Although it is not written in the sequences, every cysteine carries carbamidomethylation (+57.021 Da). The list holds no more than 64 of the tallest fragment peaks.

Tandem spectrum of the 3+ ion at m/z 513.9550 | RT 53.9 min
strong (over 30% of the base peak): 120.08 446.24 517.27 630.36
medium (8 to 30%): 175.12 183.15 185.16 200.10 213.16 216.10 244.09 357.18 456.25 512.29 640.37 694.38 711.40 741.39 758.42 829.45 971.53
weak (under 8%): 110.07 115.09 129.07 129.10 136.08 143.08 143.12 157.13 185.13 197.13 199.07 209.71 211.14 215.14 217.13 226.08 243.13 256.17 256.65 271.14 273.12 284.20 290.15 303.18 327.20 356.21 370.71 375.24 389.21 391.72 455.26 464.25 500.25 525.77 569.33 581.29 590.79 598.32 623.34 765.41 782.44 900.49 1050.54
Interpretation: NELVLAAAQIAGVDR
Match confidence: very strong
Modifications: none | Calculated mass: 1538.8417 Da | Error: +1.0 ppm | Explained intensity: 79% | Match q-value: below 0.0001 | Protein match: Histidinol dehydrogenase (hisD, Q0K687) | Position in protein: 183-197 | Precursor neutral mass: 1538.843 Da | Order not fixed by the main ion series: N1-E2
Fragment assignments:
115.09,internal AA-CO
129.07,internal AG
143.08,internal AA
157.13,internal LA-CO
175.12,y1
185.13,internal LA
185.16,internal LV-CO
200.10,internal AQ
213.16,internal LV
215.14,internal EL-CO
216.10,a2
226.08,b2-H2O
243.13,internal EL
244.09,b2
256.17,internal LAA
271.14,internal AAQ
273.12,y2-NH3
284.20,internal VLA
290.15,y2
327.20,internal LAAA
357.18,b3
370.71,y7-H2O^2+
389.21,y3
446.24,y4
456.25,b4
500.25,y5-NH3
517.27,y5
569.33,b5
623.34,b6-NH3
630.36,y6
640.37,b6
694.38,b7-NH3
711.40,b7
741.39,y7-NH3
758.42,y7
765.41,b8-NH3
782.44,b8
829.45,y8
900.49,y9
971.53,y10

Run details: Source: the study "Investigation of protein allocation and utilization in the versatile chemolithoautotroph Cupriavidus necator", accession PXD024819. Organism: Cupriavidus necator H16. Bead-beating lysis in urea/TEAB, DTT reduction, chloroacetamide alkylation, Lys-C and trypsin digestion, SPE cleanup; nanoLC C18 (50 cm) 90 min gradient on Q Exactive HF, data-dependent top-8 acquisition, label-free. Experimental condition: strain: H16 (DSM 428); genome: GCA_000009285.2; material: whole cells; setting: chemostat steady state; medium: minimal medium, ammonium limitation (fructose carbon source); dilution rate: 0.25 per hour. The sample was digested using trypsin. The measurements used Q Exactive HF as the mass spectrometer and HCD for fragmentation.